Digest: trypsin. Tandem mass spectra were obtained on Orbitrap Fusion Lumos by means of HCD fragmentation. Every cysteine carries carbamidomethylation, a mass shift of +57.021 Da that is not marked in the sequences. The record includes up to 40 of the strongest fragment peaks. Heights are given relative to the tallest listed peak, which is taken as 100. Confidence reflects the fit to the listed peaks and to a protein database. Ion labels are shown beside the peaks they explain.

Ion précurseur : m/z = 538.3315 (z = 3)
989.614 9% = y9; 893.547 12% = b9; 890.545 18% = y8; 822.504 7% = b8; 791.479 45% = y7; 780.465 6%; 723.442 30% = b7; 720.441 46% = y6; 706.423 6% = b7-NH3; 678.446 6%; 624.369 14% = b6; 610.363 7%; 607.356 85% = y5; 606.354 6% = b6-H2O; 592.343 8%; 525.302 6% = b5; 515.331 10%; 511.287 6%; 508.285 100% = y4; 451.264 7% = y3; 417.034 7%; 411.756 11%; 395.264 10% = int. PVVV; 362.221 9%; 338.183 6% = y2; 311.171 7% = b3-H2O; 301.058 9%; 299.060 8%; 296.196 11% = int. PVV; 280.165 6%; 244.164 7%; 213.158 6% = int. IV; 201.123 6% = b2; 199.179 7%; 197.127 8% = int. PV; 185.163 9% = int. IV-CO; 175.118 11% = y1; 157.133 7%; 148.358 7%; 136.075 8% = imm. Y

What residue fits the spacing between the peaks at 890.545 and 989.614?
The match is valine (V): gap 99.069, residue mass 99.068.

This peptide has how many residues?
A total of 15 residues.

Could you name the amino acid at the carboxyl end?
Residue: arginine (R).

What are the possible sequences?
ISQPVVVVAIVGLYR
P(correct): 99%
Next best: n/a

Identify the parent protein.
Guanylate-binding protein 6 (Gbp6, A0A0G2JDV3), residues 32 to 46 (other genes whose proteins hold it: 4).

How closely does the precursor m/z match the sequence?
The computed m/z is 538.3310; the error is therefore +0.9 ppm.

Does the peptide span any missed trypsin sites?
None.